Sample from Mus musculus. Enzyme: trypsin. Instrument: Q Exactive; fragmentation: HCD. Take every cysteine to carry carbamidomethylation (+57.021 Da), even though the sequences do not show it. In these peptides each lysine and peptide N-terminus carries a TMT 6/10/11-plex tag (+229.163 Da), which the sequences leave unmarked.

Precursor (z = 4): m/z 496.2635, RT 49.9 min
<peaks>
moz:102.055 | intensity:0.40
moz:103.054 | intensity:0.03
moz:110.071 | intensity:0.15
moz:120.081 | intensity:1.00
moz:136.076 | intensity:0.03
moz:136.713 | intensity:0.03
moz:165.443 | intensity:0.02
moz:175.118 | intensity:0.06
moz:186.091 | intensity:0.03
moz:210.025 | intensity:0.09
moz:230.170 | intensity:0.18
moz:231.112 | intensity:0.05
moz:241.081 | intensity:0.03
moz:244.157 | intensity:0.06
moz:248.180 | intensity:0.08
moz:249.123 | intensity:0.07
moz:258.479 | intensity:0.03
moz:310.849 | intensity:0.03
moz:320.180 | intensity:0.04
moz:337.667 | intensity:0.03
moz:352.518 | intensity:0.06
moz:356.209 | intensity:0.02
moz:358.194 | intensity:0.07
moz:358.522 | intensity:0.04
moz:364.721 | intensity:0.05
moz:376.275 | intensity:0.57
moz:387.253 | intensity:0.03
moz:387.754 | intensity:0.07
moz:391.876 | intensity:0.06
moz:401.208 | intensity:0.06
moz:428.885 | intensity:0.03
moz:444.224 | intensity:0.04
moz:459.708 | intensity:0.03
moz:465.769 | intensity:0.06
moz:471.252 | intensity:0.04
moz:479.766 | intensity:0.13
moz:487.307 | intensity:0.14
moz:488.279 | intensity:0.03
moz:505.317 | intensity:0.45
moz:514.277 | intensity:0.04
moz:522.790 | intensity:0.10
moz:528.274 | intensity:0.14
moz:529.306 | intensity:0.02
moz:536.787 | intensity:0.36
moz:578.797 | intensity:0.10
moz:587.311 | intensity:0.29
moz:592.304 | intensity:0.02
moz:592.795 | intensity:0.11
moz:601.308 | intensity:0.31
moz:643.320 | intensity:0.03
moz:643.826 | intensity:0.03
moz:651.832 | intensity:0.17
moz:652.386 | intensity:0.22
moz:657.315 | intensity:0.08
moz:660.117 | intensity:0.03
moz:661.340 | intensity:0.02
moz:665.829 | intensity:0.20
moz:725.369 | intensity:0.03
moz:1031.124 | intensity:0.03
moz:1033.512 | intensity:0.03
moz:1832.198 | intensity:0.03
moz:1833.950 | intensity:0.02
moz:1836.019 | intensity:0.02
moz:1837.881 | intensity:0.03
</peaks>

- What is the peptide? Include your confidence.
  RRGETENEEFEK, probability 0.99

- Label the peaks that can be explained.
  {"imm. F": 120.081, "y1": 376.275, "y2": 505.317, "imm. E": 102.055, "b7++": 536.787, "b8++": 601.308, "y3": 652.386, "b9++": 665.829, "cleaved tag": 230.170, "y2-H2O": 487.307, "b7-NH3++": 528.274, "b6++": 479.766, "b8-NH3++": 592.795, "b9-NH3++": 657.315, "b7+++": 358.194, "b8+++": 401.208, "y2-H2O++": 244.157, "b4++": 364.721, "b6-NH3++": 471.252, "b9+++": 444.224, "b6+++": 320.180, "b8-H2O++": 592.304, "b4-NH3++": 356.209}